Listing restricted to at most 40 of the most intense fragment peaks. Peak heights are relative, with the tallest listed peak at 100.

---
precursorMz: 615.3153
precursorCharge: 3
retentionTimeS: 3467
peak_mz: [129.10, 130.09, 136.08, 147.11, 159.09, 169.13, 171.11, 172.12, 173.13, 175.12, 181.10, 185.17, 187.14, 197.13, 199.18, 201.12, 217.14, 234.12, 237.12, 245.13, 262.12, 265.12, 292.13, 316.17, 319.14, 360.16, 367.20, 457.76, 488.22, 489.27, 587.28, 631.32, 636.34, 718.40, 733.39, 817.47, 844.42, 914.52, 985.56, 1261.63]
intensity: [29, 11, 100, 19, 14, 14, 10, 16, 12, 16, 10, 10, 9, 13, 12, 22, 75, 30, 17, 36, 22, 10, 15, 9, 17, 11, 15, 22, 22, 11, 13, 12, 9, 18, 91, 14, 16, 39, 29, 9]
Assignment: NFGVTTVTYQPFDQVK - fairly confident
Modified residues: none; Bond coverage: 6 of 15; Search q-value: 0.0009
Fragment matches:
imm(Y): 136.08
y6: 733.39
a2: 234.12
y1-H2O: 129.10
int. VT: 201.12
int. QPFD: 488.22
b2: 262.12
y1: 147.11
b3: 319.14
int. TY-CO: 237.12
y7-NH3: 844.42
int. YQ: 292.13
y6^2: 367.20
int. PFDQV: 587.28
int. VT-CO: 173.13
y4: 489.27
int. PFD: 360.16
y1-NH3: 130.09
int. TY: 265.12
y5: 636.34

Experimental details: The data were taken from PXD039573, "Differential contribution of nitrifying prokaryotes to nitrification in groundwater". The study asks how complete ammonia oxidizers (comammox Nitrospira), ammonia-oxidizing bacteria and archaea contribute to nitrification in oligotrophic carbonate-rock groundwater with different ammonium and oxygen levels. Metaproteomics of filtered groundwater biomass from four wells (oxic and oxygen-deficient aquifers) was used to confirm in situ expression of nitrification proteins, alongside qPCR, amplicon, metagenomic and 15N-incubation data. The sample: material: groundwater filter biomass (0.2 µm); setting: karstic carbonate rock aquifer groundwater; extract: phenol-chloroform protein extract, in-gel tryptic digest. The digestion used trypsin. Instrument = Q Exactive HF; fragmentation = HCD.